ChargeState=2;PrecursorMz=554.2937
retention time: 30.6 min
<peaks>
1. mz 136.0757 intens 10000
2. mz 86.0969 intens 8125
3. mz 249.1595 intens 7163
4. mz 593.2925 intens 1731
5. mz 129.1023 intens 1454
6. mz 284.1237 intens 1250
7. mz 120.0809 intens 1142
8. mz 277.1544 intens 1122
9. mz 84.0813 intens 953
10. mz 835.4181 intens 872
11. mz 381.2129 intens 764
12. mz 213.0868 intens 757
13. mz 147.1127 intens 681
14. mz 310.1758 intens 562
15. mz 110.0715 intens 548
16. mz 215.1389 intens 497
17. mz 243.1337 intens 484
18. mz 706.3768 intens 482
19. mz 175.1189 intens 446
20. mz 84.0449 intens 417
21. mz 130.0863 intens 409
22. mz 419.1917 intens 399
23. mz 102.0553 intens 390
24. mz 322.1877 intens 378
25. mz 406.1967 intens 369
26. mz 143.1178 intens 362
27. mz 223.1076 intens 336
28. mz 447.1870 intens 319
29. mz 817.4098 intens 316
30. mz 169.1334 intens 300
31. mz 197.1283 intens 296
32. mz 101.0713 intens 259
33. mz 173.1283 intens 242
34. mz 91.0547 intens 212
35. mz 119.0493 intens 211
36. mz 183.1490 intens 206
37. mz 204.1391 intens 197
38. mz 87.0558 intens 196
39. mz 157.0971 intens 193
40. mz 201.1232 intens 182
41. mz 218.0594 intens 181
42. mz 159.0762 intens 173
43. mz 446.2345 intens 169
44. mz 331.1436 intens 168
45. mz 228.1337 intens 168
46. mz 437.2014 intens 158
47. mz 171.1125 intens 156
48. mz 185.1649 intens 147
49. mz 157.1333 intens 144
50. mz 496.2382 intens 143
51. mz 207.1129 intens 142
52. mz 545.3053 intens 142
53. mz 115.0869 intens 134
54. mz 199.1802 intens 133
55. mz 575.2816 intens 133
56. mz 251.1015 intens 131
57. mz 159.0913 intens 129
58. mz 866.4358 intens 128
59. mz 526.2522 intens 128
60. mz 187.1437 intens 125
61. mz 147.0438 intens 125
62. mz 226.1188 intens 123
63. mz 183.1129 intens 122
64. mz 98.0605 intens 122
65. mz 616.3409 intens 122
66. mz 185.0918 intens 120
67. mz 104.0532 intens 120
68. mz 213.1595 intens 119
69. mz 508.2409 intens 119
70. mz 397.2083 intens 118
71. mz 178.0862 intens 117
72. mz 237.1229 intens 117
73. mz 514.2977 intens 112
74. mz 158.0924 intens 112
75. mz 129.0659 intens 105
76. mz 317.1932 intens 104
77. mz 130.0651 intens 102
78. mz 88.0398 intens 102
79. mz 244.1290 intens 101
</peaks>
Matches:
  TGINTIADFR 0.85
Elemental formula: C48H78N14O16 | Theoretical neutral mass: 1106.5720 Da | Precursor mass error: +0.7 ppm | Intensity explained: 21% | Bond coverage: 3 of 9 | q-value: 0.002 | Order not fixed by the main ion series: T1-G2, I3-D8
Peak identities: 86.0969 -> immonium L/I, 87.0558 -> immonium N, 88.0398 -> immonium D, 120.0809 -> immonium F, 158.0924 -> y1-NH3, 159.0762 -> b2, 175.1189 -> y1, 322.1877 -> y2

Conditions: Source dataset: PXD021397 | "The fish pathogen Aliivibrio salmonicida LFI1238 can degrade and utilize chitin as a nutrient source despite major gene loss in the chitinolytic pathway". Sample origin: Aliivibrio salmonicida LFI1238. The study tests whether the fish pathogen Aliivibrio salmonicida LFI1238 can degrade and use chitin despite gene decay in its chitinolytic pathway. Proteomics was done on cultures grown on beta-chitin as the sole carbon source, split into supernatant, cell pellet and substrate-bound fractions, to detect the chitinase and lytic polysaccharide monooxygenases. Experimental condition: strain: LFI1238; medium: minimal medium with 1% beta-chitin as sole carbon source; time: mid-exponential phase. The sample was digested using trypsin. Mass spectrometer Q Exactive, fragmentation HCD.